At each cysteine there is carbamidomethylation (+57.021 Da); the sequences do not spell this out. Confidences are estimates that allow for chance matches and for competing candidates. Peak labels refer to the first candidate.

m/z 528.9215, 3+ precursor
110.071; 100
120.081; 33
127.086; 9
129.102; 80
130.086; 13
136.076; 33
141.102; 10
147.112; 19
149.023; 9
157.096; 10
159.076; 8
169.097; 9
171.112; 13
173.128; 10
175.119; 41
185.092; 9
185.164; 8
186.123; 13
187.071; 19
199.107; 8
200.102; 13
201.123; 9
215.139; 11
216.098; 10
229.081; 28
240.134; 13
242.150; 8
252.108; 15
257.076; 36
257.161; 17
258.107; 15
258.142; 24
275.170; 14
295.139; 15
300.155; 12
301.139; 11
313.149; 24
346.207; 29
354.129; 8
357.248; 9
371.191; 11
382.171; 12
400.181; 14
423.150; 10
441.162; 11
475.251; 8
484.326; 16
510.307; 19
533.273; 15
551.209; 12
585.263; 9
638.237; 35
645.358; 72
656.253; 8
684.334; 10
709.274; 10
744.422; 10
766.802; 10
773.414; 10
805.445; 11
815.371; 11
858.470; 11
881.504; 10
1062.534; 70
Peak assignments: 147.112 [y1+ +K], 275.170 [y2+ +Q], 346.207 [y3+ +A], 475.251 [y4+ +E], 645.358 [y6+ +LG], 744.422 [y7+ +V], 858.470 [y8+ +N], 257.076 [b2+ +(+26.02)-DD], 354.129 [b3+ +P], 441.162 [b4+ +S], 656.253 [b6+ +QS], 129.102 [y1-H2O+], 130.086 [y1-NH3+], 257.161 [y2-H2O+], 258.142 [y2-NH3+], 423.150 [b4-H2O+], 551.209 [b5-H2O+], 638.237 [b6-H2O+], 709.274 [b7-H2O+], 229.081 [a2+], 258.107 [internal GEA], 295.139 [internal PSQ-H2O], 300.155 [internal LGE], 313.149 [internal PSQ], 371.191 [internal LGEA], 400.181 [internal PSQS], 585.263 [internal PSQSAN]
Peptide: (+26.02)-DDPSQSANVLGEAQK (85%)
Modified residues: an acetaldehyde adduct on the N-terminus | Calculated mass: 1583.7427 Da | Precursor error: -0.0 ppm | Matched intensity: 47% | Backbone bonds with an ion: 11 of 14 | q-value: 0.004 | Organism: Staphylococcus aureus | Observed mass: 1583.743 Da | Residues whose order the peaks leave open: D1-D2, Q5-S6, L10-G11

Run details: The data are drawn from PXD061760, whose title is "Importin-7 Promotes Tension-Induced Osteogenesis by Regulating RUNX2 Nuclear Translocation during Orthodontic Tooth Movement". The sample comes from Rattus norvegicus. Proteolysis: trypsin. Acquired on Q Exactive. Where isotope peaks gave a fragment's charge, it was converted to its singly charged m/z.